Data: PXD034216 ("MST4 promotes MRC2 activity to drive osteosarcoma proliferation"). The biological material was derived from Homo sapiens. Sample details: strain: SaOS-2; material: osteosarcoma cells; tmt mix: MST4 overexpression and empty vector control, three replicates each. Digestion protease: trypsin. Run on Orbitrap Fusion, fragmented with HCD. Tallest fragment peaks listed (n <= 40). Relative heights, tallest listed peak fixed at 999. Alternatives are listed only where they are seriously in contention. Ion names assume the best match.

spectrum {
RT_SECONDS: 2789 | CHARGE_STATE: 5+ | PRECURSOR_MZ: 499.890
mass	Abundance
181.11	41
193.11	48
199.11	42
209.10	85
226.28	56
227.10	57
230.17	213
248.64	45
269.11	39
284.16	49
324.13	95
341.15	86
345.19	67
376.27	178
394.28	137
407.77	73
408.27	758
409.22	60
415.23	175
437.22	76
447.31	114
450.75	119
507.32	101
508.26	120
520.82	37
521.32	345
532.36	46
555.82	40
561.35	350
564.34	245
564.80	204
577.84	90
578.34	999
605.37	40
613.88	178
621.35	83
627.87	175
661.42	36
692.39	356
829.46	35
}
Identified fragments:
- 376.27: y1 +K[TMT6plex]
- 447.31: y2 +A
- 561.35: y3 +N
- 692.39: y4 +M
- 829.46: y5 +H
- 415.23: y5 2+
- 450.75: y6 2+ +A
- 508.26: y7 2+ +D
- 564.80: y8 2+ +L
- 621.35: y9 2+ +L
- 345.19: b1 +[TMT6plex]-D
- 408.27: b3 2+ +LK[TMT6plex]
- 521.32: b5 2+ +PE
- 578.34: b6 2+ +N
- 627.87: b7 2+ +V
- 181.11: AH-CO internal
- 199.11: PE-CO internal
- 209.10: AH internal
- 227.10: PE internal
- 269.11: HM internal
- 324.13: DAH internal
- 341.15: PEN internal
- 437.22: LDAH internal
- 230.17: tag ion
Top hit: [TMT6plex]-DLK[TMT6plex]PENVLLDAHMNAK[TMT6plex]
Confidence in the match: very strong
Share of listed intensity explained: 79% | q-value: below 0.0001 | Precursor neutral mass: 2494.414 Da